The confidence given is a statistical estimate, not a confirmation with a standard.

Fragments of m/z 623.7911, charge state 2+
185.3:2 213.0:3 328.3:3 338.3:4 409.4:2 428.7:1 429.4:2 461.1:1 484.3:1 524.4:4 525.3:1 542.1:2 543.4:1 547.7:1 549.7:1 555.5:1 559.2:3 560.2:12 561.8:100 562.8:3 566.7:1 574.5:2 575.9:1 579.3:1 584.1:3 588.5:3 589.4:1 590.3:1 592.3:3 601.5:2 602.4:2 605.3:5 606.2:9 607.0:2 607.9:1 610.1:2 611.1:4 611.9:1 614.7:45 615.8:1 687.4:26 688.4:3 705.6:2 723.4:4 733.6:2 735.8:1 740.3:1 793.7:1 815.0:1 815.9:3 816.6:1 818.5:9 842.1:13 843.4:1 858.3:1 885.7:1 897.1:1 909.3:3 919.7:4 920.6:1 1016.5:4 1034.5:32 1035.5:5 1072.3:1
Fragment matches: 338.3 -> y2 +YR, 409.4 -> y3 +A, 524.4 -> y4 +D, 687.4 -> y5 +Y, 818.5 -> y6 +M, 919.7 -> y7 +T, 1034.5 -> y8 +D, 328.3 -> b3 +IVD, 429.4 -> b4 +T, 560.2 -> b5 +M, 723.4 -> b6 +Y, 909.3 -> b8 +DA, 1016.5 -> y8-H2O, 705.6 -> b6-H2O, 614.7 -> prec-H2O++, 525.3 -> y4 iso1, 688.4 -> y5 iso1, 920.6 -> y7 iso1, 1035.5 -> y8 iso1
Likeliest peptide: IVDTMYDAYR (confident)
Mods: none
Chemical formula: C55H83N13O18S
Mass error: -1.9 ppm
Bond coverage: 7 of 9
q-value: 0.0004
Observed mass: 1245.568 Da

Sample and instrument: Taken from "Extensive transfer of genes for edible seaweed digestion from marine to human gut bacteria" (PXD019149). Sample origin: Bacteroides thetaiotaomicron. Sample conditions: strain: 3731. Digest: trypsin. Acquisition details: instrument LTQ Orbitrap Classic, fragmentation CID. The fragment scans are low resolution (about ±0.5 m/z).